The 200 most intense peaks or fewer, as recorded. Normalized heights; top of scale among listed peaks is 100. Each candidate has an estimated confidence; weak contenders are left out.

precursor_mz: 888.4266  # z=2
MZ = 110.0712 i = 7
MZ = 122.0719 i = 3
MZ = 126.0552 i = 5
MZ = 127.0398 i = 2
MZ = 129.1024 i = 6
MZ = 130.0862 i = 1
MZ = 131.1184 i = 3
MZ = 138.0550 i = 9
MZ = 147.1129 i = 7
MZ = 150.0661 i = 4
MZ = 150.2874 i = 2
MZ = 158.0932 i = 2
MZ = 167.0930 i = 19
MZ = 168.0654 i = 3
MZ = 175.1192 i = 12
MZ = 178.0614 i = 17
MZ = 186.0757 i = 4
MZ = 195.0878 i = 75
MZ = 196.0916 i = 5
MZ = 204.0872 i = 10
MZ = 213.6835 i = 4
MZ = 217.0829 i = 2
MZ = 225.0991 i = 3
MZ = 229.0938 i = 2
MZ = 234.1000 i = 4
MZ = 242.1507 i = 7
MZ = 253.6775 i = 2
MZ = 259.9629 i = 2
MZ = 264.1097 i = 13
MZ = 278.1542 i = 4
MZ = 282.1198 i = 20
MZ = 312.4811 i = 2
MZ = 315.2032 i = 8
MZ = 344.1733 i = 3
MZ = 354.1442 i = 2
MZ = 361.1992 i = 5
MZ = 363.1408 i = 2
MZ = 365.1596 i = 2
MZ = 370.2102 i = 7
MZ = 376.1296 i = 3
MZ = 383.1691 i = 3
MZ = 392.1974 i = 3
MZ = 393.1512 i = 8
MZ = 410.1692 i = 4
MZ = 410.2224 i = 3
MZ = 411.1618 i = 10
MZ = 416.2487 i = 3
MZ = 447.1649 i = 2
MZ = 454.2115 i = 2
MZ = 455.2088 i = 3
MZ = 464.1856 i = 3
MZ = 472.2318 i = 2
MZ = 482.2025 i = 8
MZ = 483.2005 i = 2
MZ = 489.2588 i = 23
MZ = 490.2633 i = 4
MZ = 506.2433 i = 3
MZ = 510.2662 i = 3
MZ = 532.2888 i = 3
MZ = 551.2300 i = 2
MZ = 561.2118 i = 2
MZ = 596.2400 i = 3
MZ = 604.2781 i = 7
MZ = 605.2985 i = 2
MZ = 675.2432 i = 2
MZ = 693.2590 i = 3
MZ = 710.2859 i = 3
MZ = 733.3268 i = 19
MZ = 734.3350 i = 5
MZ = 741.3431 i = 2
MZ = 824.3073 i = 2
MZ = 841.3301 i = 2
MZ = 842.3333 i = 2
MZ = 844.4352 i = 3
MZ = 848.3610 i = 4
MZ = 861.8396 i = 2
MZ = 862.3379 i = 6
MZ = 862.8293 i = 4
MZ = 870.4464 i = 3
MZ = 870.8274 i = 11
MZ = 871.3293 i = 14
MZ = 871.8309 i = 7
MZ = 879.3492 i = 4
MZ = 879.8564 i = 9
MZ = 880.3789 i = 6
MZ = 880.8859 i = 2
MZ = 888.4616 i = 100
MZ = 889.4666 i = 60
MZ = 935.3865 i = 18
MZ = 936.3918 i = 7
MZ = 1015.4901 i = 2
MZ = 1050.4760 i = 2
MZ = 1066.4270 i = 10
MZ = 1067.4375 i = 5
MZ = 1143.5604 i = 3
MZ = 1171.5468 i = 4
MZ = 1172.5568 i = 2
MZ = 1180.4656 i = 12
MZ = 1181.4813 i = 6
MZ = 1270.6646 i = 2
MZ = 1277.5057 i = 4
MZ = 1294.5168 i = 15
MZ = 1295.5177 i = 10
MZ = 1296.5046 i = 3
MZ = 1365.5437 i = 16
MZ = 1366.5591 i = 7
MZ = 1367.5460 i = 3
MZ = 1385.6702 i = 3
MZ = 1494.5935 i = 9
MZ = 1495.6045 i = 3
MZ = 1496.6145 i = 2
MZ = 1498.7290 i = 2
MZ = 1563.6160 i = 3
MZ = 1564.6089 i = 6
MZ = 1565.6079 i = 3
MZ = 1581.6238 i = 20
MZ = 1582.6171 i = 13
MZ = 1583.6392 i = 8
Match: LQQIQDRC(cam)EVNNMK
Confidence: good, 90%
Elemental formula: C71H122N24O25S2 | Theoretical neutral mass: 1774.8454 Da | Share of listed intensity explained: 6% | Backbone bonds with an ion: 8 of 13 | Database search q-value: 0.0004 | Protein match: Sulfotransferase domain-containing protein (DPMN_006276, A0A9D4MUY7) | Location: 238-251
Peak annotations: y1 at 147.1129 | y2 at 278.1542 | y3 at 392.1974 | y4 at 506.2433 | y5 at 605.2985 | y8 at 1050.4760 | b2 at 242.1507 | b3 at 370.2102 | b9 at 1171.5468 | b12 at 1498.7290 | y1-18 at 129.1024 | y1-17 at 130.0862 | b12-17^2+ at 741.3431 | a9 at 1143.5604 | b9 isotope at 1172.5568

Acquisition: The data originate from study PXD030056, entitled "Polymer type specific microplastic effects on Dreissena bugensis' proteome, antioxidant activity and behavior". Origin (species): Dreissena rostriformis bugensis. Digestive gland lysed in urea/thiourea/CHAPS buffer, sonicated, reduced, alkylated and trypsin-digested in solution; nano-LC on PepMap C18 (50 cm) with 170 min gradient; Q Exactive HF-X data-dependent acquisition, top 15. Sample conditions: material: digestive gland. Proteolysis: trypsin. The mass spectrometer used for acquisition was Q Exactive HF-X.